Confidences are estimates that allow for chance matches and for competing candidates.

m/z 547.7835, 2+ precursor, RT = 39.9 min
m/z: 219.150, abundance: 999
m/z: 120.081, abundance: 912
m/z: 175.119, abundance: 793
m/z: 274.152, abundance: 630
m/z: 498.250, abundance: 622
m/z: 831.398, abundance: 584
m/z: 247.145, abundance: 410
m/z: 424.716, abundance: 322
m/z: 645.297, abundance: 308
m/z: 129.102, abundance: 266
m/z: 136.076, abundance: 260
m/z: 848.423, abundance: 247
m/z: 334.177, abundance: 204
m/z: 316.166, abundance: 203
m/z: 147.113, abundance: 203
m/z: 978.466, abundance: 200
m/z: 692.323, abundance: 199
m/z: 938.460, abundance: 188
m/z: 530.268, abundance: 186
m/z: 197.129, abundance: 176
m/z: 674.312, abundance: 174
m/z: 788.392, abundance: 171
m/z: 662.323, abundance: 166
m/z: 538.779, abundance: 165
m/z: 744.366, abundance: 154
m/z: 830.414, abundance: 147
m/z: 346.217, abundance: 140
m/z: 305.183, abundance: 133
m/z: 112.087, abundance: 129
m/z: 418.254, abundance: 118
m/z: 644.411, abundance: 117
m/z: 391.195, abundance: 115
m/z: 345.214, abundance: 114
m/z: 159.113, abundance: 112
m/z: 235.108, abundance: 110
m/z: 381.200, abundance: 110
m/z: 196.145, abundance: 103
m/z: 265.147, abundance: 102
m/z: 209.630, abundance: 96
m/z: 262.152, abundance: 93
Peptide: VFSVDESRR
Certainty: 0.99
Alternatives: none in contention
Mods: none
Calculated mass: 1093.5516 Da
Bond coverage: 7 of 8
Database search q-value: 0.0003
Precursor neutral mass: 1093.552 Da
Order not shown by the fragments: S7-R8
Ion assignments:
175.12  y1
418.25  y3
274.15  y4^2
662.32  y5
381.20  y6^2
848.42  y7
424.72  y7^2
498.25  y8^2
247.15  b2
334.18  b3
265.15  y4-H2O^2
645.30  y5-NH3
744.37  y6-NH3
830.41  y7-H2O
831.40  y7-NH3
978.47  y8-NH3
316.17  b3-H2O
219.15  a2
538.78  precursor-H2O^2
235.11  internal FS
112.09  R-NH3 immonium
120.08  F immonium

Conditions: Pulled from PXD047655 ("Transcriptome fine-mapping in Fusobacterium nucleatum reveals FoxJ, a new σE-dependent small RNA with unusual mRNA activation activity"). The biological material was derived from Fusobacterium nucleatum subsp. nucleatum ATCC 23726. Sample conditions: strain: ATCC 23726; material: cells; genome: NZ_CP028109.1. Proteins were proteolysed with trypsin. Precursors were fragmented using HCD; instrument: Orbitrap Fusion.